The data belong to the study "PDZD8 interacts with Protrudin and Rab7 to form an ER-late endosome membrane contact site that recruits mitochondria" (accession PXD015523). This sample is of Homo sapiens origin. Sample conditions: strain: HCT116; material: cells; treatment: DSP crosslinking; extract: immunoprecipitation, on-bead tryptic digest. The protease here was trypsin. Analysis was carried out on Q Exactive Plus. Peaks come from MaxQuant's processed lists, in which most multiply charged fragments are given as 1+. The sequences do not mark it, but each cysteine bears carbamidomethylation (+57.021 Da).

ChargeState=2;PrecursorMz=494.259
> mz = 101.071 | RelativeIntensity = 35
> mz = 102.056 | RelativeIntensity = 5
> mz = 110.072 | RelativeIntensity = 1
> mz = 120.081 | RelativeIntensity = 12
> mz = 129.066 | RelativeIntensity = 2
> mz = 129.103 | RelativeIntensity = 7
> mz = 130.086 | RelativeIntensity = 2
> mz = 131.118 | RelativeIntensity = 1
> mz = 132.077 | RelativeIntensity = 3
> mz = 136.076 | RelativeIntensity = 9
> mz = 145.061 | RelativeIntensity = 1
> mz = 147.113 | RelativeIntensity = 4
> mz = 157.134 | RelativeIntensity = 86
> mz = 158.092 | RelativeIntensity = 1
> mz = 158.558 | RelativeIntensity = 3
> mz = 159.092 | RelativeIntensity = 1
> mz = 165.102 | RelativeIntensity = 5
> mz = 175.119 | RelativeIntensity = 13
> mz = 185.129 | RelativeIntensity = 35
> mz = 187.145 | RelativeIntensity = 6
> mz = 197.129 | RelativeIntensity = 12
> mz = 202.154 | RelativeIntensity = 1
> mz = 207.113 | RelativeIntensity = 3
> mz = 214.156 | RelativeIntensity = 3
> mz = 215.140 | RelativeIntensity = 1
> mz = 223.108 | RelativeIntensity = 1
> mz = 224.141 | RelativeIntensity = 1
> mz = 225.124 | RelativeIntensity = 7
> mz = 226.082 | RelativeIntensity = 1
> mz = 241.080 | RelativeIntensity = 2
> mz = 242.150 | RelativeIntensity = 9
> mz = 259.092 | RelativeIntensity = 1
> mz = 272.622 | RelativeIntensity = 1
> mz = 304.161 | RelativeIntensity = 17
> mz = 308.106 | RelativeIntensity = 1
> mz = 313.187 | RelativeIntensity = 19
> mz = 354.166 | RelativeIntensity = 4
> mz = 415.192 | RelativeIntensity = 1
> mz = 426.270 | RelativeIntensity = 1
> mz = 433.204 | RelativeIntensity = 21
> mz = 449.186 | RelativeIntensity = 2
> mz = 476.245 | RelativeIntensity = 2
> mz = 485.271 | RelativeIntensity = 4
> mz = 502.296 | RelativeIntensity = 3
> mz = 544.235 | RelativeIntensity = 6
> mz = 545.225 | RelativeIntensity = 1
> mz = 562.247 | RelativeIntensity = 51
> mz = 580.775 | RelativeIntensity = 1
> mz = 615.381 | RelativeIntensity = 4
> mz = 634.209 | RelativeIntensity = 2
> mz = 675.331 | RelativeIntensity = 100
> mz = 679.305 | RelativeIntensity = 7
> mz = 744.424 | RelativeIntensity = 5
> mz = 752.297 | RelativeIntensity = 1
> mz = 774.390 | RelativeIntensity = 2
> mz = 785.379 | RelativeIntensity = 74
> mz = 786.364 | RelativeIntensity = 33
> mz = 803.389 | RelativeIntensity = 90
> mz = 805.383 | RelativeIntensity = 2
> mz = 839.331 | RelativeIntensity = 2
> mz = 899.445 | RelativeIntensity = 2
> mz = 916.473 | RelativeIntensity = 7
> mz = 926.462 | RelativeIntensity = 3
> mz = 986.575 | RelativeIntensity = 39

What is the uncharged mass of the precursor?
986.503 Da, i.e. (m/z − 1.00728) × 2.

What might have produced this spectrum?
ALQLEEER
How sure: 99%

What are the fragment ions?
- 175.12: y(1)
- 304.16: y(2)
- 433.20: y(3)
- 562.25: y(4)
- 675.33: y(5)
- 803.39: y(6)
- 916.47: y(7)
- 185.13: b(2)
- 313.19: b(3)
- 426.27: b(4)
- 158.09: y(1)-NH3
- 415.19: y(3)-H2O
- 544.24: y(4)-H2O
- 545.23: y(4)-NH3
- 272.62: y(4)-H2O++
- 785.38: y(6)-H2O
- 786.36: y(6)-NH3
- 899.45: y(7)-NH3
- 157.13: a(2)
- 214.16: LQ-CO internal
- 241.08: EE-H2O internal
- 242.15: LQ internal
- 259.09: EE internal
- 101.07: Q immonium
- 102.06: E immonium

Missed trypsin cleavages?
Zero.

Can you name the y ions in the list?
y1, y2, y3, y4, y5, y6 and y7.

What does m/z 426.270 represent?
At m/z 426.270 the ion is b(4), which denotes the first 4 residues (ALQL), charge 1+.

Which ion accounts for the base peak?
m/z: 675.331 | Ion: y(5) | Description: the last 5 residues (LEEER), charge 1+